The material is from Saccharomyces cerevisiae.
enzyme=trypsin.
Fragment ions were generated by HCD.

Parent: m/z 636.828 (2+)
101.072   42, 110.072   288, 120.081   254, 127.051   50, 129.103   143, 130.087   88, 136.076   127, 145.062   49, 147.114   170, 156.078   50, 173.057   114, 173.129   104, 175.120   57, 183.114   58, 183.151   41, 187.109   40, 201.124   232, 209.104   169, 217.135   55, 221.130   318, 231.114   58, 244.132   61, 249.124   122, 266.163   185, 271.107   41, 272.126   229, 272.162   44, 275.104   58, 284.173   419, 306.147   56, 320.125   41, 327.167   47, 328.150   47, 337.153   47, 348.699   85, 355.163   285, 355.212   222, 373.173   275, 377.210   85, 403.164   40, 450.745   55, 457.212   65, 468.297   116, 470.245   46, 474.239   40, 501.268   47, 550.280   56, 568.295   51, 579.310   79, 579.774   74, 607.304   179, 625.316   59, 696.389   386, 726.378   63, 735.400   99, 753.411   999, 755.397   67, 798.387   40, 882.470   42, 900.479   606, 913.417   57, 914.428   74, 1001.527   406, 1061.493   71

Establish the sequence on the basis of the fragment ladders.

The precursor ion at m/z 636.828 carries charge 2+, so its neutral mass is 1271.641 Da.

Stepping through the y ions from the C-terminus, beginning from water plus a proton (19.018):
y1 147.114: +128.096 = K
y2 284.173: +137.059 = H
y3 355.212: +71.039 = A
y4 468.297: +113.085 = L/I
y6 696.389: +228.092 = tentatively D + L/I, or E + V, or M + P, or N + N, order unknown
y7 753.411: +57.022 = G
y8 900.479: +147.068 = F
y9 1001.527: +101.048 = T
Intact peptide (MH+) less the final y ion: 271.12 = tentatively D + R, order unknown

b-ion series, N-terminus onward, starting at 1.007 (a proton):
b2 173.057: +172.050 = tentatively D + G, order unknown
b3 272.126: +99.069 = V
b4 373.173: +101.047 = T

Together the steps give <gap 172.050>VTFG<gap 228.092>LAHK, with each open stretch written as its mass. Each L may be isoleucine.

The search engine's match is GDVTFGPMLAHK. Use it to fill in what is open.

172.050 Da is GD, whose residues add up to 172.048.
228.092 Da is PM, whose residues add up to 228.093.
Its calculated mass is 1271.633 Da, and the precursor gives 1271.641.

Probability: 99%
Assigned peaks:
| m/z | ion |
|---|---|
| 147.114 | y(1) +K |
| 284.173 | y(2) +H |
| 355.212 | y(3) +A |
| 468.297 | y(4) +L |
| 696.389 | y(6) +PM |
| 348.699 | y(6)^2 |
| 753.411 | y(7) +G |
| 377.210 | y(7)^2 |
| 900.479 | y(8) +F |
| 450.745 | y(8)^2 |
| 1001.527 | y(9) +T |
| 501.268 | y(9)^2 |
| 173.057 | b(2) +GD |
| 272.126 | b(3) +V |
| 373.173 | b(4) +T |
| 129.103 | y(1)-18 |
| 130.087 | y(1)-17 |
| 266.163 | y(2)-18 |
| 355.163 | b(4)-18 |
| 145.062 | a(2) |
| 244.132 | a(3) |
| 173.129 | internal-VT-28 |
| 183.114 | internal-VT-18 |
| 201.124 | internal-VT |
| 209.104 | internal-AH |
| 221.130 | internal-TF-28 |
| 231.114 | internal-TF-18 |
| 249.124 | internal-TF |
| 306.147 | internal-TFG |
| 110.072 | immonium H |
| 120.081 | immonium F |